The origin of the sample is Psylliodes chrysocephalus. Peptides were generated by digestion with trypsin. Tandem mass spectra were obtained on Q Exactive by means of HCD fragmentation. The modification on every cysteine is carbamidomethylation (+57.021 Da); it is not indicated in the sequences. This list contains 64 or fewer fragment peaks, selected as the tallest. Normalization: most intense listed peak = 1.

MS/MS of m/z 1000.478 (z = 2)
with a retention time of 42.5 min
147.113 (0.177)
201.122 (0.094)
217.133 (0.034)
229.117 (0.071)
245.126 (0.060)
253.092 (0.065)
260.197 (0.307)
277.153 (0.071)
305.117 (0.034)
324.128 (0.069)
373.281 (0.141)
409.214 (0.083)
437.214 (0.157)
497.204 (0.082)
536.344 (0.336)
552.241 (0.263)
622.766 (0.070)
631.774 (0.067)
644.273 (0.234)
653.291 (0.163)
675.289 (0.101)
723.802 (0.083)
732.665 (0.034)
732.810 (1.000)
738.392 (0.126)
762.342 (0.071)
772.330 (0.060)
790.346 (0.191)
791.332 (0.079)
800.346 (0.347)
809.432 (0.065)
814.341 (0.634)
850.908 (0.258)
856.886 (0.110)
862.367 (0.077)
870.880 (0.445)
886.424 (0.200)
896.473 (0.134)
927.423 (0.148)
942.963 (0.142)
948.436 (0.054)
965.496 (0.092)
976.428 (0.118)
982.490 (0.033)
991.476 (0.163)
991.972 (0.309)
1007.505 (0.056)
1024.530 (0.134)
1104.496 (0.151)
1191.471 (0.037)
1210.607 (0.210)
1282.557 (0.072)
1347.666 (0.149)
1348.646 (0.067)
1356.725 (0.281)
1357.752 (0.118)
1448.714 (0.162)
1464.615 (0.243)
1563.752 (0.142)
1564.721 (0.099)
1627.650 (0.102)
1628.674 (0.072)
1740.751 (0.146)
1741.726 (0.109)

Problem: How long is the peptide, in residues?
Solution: It has 17 residues.

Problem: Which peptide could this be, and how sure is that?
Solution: DIAHDTHWQSASDYLIK
P(correct): 99%

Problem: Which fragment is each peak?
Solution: 147.113 y1+, 201.122 a2+, 229.117 b2+, 253.092 int. HD, 260.197 y2+, 277.153 int. YL, 324.128 int. AHD, 373.281 y3+, 437.214 b4+, 536.344 y4+, 552.241 b5+, 631.774 b11++, 653.291 b6+, 675.289 b12++, 723.802 b13-H2O++, 732.810 b13++, 772.330 b7-H2O+, 790.346 b7+, 809.432 y7+, 814.341 b14++, 850.908 y14++, 862.367 b15-NH3++, 870.880 b15++, 886.424 y15++, 896.473 y8+, 927.423 b16++, 942.963 y16++, 948.436 a8+, 976.428 b8+, 991.476 p-H2O++, 991.972 p-NH3++, 1007.505 y9-NH3+, 1024.530 y9+, 1104.496 b9+, 1210.607 y10+, 1347.666 y11+, 1448.714 y12+, 1464.615 b13+, 1563.752 y13+, 1740.751 b15+

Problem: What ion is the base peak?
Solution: The identity of the m/z 732.810 peak is b13++: the first 13 residues (DIAHDTHWQSASD), charge 2+.

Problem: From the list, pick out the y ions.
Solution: y1, y2, y3, y4, y7, y8, y9, y10, y11, y12, y13, y14, y15 and y16.

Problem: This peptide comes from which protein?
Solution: non-specific serine/threonine protein kinase (PSYICH_LOCUS4557, A0A9P0CR31), residues 7048 to 7064.